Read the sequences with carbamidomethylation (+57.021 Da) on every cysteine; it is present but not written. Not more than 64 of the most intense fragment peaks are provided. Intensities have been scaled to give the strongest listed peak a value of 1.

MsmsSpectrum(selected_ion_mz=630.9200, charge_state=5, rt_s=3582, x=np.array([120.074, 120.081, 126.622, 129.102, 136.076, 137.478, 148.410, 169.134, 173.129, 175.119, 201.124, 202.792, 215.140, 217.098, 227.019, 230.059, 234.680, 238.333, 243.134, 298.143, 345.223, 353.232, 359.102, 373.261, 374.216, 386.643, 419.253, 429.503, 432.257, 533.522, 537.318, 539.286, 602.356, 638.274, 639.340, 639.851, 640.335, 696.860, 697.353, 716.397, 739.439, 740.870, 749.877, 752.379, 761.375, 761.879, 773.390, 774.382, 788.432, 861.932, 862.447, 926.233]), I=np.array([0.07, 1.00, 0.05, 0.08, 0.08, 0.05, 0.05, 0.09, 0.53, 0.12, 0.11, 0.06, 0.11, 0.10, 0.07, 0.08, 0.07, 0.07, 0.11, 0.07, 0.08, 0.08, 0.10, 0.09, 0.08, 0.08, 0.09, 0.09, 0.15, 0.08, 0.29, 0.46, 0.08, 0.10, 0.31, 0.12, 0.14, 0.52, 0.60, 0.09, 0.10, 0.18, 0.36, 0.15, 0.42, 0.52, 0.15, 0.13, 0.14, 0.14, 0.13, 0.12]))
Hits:
* EPVKERPVSEMFSLEDSIIEREMMIR - tentative
Fragment matches:
  175.119 y1 +R
  539.286 y8++
  639.340 y10++ +SI
  696.860 y11++ +D
  761.375 y12++ +E
  749.877 b13-H2O++
  353.232 int(RPV)
  120.081 immonium F
  761.879 y12++ isotope

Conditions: The sample was obtained from Homo sapiens. Protease: trypsin. The experiment used HCD for fragmentation.